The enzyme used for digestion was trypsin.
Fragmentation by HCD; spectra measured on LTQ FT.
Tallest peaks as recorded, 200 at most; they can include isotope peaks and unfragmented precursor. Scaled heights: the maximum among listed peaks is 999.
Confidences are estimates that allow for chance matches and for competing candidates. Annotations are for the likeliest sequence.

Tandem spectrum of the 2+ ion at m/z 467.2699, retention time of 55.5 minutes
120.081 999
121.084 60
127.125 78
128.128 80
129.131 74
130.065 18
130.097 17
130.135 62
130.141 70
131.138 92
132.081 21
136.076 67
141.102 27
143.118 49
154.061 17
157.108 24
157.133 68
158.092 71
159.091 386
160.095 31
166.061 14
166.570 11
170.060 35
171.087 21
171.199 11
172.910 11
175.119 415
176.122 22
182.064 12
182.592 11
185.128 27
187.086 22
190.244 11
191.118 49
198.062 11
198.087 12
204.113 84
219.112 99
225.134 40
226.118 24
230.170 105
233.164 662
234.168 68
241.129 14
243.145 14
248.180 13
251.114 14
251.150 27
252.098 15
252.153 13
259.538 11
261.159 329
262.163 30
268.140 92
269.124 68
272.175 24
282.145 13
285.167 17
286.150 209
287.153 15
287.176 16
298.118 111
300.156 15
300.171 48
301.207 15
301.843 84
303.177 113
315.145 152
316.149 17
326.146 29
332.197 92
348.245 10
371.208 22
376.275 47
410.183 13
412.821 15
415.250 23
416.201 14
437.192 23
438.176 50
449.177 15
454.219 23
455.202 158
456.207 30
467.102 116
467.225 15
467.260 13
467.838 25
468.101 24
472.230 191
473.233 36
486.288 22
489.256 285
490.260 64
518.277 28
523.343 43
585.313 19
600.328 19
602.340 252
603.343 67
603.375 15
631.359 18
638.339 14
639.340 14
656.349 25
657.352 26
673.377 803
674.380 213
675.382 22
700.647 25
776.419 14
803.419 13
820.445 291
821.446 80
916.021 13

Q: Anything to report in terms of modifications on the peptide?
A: Negative.

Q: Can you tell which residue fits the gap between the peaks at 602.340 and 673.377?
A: A gap of 71.037 fits alanine (A), residue mass 71.037.

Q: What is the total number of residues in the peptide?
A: Length: 7 residues.

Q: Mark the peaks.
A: Imm-F (120.081) | Imm-F M+1 (121.084) | reporter ion (127.125) | reporter ion (128.128) | reporter ion (129.131) | reporter ion (130.135) | reporter ion (130.141) | reporter ion (131.138) | y1-H2O (157.108) | internal AI-CO (157.133) | y1-NH3 (158.092) | Imm-W (159.091) | Imm-W M+1 (160.095) | y1 (175.119) | y1 M+1 (176.122) | internal AI (185.128) | internal FA-CO (191.118) | internal FA (219.112) | a2 (233.164) | a2 M+1 (234.168) | b2 (261.159) | b2 M+1 (262.163) | internal IW-CO (272.175) | y2-H2O (285.167) | y2-NH3 (286.150) | y2-NH3 M+1 (287.153) | internal IW (300.171) | y2 (303.177) | internal WQ (315.145) | internal WQ M+1 (316.149) | b3 (332.197) | internal AIW (371.208) | y3-NH3 (472.230) | y3-NH3 M+1 (473.233) | y3 (489.256) | y3 M+1 (490.260) | internal FAIW (518.277) | y4-NH3 (585.313) | y4 (602.340) | y4 M+1 (603.343) | b5 (631.359) | y5-NH3 (656.349) | y5 (673.377) | y5 M+1 (674.380) | y5 M+2 (675.382) | y6-NH3 (803.419) | y6 (820.445) | y6 M+1 (821.446)

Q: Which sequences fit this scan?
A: IFAIWQR
Reliability: 99%
Other contenders: nothing close

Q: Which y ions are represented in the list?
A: y1, y2, y3, y4, y5 and y6.